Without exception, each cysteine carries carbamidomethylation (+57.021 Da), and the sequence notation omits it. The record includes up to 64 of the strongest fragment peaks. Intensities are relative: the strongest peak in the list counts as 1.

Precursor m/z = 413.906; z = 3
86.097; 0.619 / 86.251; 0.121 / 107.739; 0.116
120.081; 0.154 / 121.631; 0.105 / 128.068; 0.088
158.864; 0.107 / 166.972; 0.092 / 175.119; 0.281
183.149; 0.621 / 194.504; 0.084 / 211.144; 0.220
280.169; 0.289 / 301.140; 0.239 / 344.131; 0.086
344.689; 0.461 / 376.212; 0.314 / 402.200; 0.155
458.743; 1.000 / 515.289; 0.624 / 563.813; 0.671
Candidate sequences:
  IPILDELRDR (99%)
Modified residues: none | Elemental formula: C54H94N16O17 | Calculated mass: 1238.6983 Da | Explained intensity: 82% | Bonds covered: 7 of 9 | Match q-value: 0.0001 | From protein: Uncharacterized protein (ASPBRDRAFT_193969, A0A1L9UUE7) | Location: 792-801 | Taxon: Aspergillus brasiliensis | Observed mass: 1238.696 Da | Residues whose order the peaks leave open: L7-D9
Interpreted peaks:
458.743,y7²⁺
563.813,y9²⁺
515.289,y8²⁺
183.149,a2
86.097,L/I immonium
344.689,y5²⁺
376.212,y9³⁺
280.169,y4²⁺
175.119,y1
211.144,b2
402.200,y6²⁺

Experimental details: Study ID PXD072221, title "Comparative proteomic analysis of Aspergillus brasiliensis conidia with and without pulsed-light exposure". The origin of the sample is Aspergillus brasiliensis CBS 101740. Sample conditions: strain: CBS 101740; material: conidia; treatment: pulsed light; dose: 1.24 J/cm2. Peptides were generated by digestion with trypsin. MS/MS acquired on Q Exactive HF.